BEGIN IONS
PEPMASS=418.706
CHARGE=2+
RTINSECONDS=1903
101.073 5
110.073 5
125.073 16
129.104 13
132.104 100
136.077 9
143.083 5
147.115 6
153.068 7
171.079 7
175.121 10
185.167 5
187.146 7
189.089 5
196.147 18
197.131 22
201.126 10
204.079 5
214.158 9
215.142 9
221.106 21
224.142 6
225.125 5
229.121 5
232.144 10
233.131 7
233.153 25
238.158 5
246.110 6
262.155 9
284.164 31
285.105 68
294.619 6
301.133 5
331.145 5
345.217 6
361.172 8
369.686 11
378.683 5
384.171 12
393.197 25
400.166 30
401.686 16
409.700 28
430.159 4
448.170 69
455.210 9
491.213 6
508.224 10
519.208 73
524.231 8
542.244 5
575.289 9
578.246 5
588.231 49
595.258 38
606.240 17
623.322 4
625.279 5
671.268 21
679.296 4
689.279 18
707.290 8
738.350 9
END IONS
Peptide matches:
#1 QVTDMSR (prob. 90%)
Formula: C32H57N11O13S; Monoisotopic mass: 835.3858 Da; Cleavages seen: 4 of 6; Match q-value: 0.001; Protein: Uncharacterized protein (C122C_0106, A0ABP2BAP6); Residues: 157-163; Organism: Leuconostoc gasicomitatum
Matched peaks:
y1	175.121
y2	262.155
y3	393.197
y4	508.224
a1	101.073
prec-H2O++	409.700

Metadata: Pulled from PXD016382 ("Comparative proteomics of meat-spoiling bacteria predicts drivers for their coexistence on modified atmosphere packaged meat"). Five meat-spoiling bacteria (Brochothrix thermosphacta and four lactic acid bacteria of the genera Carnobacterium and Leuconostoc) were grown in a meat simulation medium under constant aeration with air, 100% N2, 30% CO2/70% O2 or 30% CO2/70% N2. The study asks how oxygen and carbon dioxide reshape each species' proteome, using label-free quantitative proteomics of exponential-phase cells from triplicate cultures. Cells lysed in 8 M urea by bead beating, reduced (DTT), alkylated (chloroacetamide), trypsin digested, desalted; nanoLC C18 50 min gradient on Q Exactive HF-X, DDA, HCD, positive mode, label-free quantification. Proteins were digested with trypsin. The fragmentation method was HCD, and the measurements were made on Q Exactive HF-X.